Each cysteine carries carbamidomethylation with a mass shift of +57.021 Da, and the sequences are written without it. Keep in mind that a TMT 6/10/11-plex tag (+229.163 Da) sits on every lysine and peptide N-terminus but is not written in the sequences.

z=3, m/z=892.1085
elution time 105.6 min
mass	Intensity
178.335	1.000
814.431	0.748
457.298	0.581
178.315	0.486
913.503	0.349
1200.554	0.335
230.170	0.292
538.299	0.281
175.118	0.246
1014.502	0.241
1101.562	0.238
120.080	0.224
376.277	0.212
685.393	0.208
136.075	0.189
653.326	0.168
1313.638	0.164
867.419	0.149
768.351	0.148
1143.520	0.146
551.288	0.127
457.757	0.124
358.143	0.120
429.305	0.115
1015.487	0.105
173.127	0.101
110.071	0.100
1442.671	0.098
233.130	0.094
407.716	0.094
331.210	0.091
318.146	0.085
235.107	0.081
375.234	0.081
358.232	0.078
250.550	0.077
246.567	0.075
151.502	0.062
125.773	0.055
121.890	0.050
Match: AGVPMEVMGLM(ox)LGEFVDDYTVR
Probability correct: 0.98
Intensity explained: 64%; Bonds covered: 16 of 21; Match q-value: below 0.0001; Species: Homo sapiens; Precursor neutral mass: 2673.304 Da; Residues whose order the peaks leave open: A1-G2, P4-M5, M8-G9, L10-M11, T20-V21
Fragment matches: y1+ (175.118), y3+ (375.234), y4+ (538.299), y5+ (653.326), y6+ (768.351), y7+ (867.419), y8+ (1014.502), y9+ (1143.520), y10+ (1200.554), y11+ (1313.638), b2+ (358.232), b3+ (457.298), b5+ (685.393), b6+ (814.431), b7+ (913.503), b9+ (1101.562), y12-H2O+ (1442.671), a3+ (429.305), internal GLM(ox) (318.146), internal PME (358.143), immonium F (120.080), immonium Y (136.075), whole tag (230.170)

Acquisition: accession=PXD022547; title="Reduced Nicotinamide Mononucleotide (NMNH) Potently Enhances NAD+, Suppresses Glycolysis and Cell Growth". organism=Homo sapiens. Conditions of this sample: material: cultured cells. The protease here was trypsin. Acquired on Orbitrap Fusion Lumos with HCD.